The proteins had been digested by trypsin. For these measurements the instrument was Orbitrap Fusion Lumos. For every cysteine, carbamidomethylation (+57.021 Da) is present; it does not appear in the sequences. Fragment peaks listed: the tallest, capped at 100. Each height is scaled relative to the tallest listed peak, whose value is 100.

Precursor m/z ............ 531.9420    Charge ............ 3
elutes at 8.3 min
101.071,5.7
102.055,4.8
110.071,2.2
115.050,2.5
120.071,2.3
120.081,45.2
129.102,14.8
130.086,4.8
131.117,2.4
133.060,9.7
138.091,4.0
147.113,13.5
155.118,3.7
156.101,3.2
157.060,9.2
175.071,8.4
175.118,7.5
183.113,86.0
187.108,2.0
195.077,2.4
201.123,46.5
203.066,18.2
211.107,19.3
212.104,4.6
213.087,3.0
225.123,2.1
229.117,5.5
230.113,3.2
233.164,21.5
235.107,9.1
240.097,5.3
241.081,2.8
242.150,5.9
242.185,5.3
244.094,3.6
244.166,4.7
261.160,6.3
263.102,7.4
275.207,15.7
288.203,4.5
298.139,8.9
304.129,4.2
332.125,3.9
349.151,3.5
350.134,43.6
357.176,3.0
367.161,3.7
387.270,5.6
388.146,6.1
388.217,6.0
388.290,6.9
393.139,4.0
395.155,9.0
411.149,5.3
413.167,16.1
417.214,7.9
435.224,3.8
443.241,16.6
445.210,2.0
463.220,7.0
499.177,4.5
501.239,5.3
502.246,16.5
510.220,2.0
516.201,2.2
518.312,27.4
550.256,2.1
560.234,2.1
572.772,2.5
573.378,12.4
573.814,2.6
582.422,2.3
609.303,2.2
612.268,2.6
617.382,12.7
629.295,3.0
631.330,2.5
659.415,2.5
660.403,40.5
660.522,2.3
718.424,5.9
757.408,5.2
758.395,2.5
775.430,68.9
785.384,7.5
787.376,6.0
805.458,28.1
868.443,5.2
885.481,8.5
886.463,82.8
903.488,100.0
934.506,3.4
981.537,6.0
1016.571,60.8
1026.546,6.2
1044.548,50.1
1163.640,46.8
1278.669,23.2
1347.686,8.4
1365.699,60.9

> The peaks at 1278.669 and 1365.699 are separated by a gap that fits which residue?
Gap: 87.030 | Match: serine (S) | Residue mass: 87.032

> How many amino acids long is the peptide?
14 residues in total.

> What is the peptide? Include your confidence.
EVSDFIQDSGQIKK
Reliability: 99%

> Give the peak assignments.
147.113  y1
275.207  y2
388.290  y3
660.403  y6
775.430  y7
388.217  y7++
903.488  y8
1016.571  y9
1163.640  y10
1278.669  y11
1365.699  y12
229.117  b2
129.102  y1-H2O
130.086  y1-NH3
885.481  y8-H2O
886.463  y8-NH3
443.241  y8-H2O++
573.814  y10-NH3++
631.330  y11-NH3++
1347.686  y12-H2O
211.107  b2-H2O
298.139  b3-H2O
413.167  b4-H2O
560.234  b5-H2O
102.055  a1
201.123  a2
175.071  int(SD-CO)
187.108  int(VS)
203.066  int(SD)
233.164  int(FI-CO)
235.107  int(DF-CO)
242.150  int(IQ)
242.185  int(IK)
244.094  int(QD)
261.160  int(FI)
263.102  int(DF)
332.125  int(SDF-H2O)
350.134  int(SDF)
357.176  int(IQD)
388.146  int(QDSG)
463.220  int(SDFI)
101.071  imm Q
120.081  imm F

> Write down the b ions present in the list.
b2.

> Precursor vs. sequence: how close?
Calculation gives m/z 531.9421, hence an error of -0.3 ppm.